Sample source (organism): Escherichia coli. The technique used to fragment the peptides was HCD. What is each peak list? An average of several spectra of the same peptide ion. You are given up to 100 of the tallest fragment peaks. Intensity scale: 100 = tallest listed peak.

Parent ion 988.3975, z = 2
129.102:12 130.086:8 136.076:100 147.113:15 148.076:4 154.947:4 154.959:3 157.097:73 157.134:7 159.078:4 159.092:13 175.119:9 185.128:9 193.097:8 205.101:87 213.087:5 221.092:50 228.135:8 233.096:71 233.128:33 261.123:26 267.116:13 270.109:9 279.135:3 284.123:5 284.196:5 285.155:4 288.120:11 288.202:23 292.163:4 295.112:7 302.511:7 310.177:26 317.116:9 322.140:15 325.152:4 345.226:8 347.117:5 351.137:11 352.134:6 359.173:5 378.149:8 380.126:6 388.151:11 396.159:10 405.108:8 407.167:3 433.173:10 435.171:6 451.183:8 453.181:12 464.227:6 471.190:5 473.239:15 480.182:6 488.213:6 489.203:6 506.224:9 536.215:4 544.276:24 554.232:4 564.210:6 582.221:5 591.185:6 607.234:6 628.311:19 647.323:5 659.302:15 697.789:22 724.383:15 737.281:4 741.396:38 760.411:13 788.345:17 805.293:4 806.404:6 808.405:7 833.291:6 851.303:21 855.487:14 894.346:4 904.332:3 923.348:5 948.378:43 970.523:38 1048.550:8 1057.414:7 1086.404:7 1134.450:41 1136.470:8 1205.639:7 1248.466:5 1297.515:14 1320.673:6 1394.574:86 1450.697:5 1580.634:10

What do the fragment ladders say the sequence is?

With a charge of 2+, the precursor at m/z 988.3975 amounts to 1974.780 Da as a neutral molecule.

Series: y; read from: C-terminus; start: water plus a proton (19.018):
y1 147.113: +128.095 = K
y2 310.177: +163.064 = Y
y3 473.239: +163.062 = Y
y4 544.276: +71.037 = A
y5 659.302: +115.026 = D
y6 788.345: +129.043 = E
y? 948.378: +160.033 = tentatively C + G, order unknown
y? 1134.450: +186.072 = W
y? 1297.515: +163.065 = Y
y? 1394.574: +97.059 = P
y? 1580.634: +186.060 = tentatively W, or A + D, or E + G, order unknown
From the last y ion to the whole peptide (MH+): 395.15 = an open gap

We read the b series from the N-terminus, starting from a proton (1.007):
b2 233.096: +232.089 = tentatively M + T, order unknown
b3 396.159: +163.063 = Y
b4 453.181: +57.022 = G
b5 582.221: +129.040 = E

So far the sequence reads [232.089]YGEPYW[160.033]EDAYYK, with masses in place of the unread parts.

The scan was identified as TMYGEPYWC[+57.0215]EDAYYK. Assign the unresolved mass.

Gap 232.089 -> TM (232.088)
Gap 160.033 -> C[+57.0215] (160.031)
The whole peptide comes to 1974.780 Da, against 1974.780 measured.

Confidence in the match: 99%
Peak identities: y1-18 at 129.102, y1-17 at 130.086, imm. Y at 136.076, y1 at 147.113, imm. W at 159.092, int. YG-28 at 193.097, a2 at 205.101, int. YG at 221.092, b2 at 233.096, int. PY-28 at 233.128, int. PY at 261.123, int. MY-28 at 267.116, int. GEP at 284.123, y2-18 at 292.163, int. MY at 295.112, y2 at 310.177, int. WC[+57.0215] at 347.117, int. MYG at 352.134, b3-18 at 378.149, b3 at 396.159, int. C[+57.0215]ED at 405.108, b4-18 at 435.171, b4 at 453.181, y3 at 473.239, y4 at 544.276, a5 at 554.232, b5-18 at 564.210, b5 at 582.221, int. WC[+57.0215]ED at 591.185, int. PYWC[+57.0215] at 607.234, y5 at 659.302, y10(2+) at 697.789, y6 at 788.345, int. PYWC[+57.0215]ED at 851.303, y7 at 948.378, y8 at 1134.450, y9 at 1297.515, y10 at 1394.574, y12 at 1580.634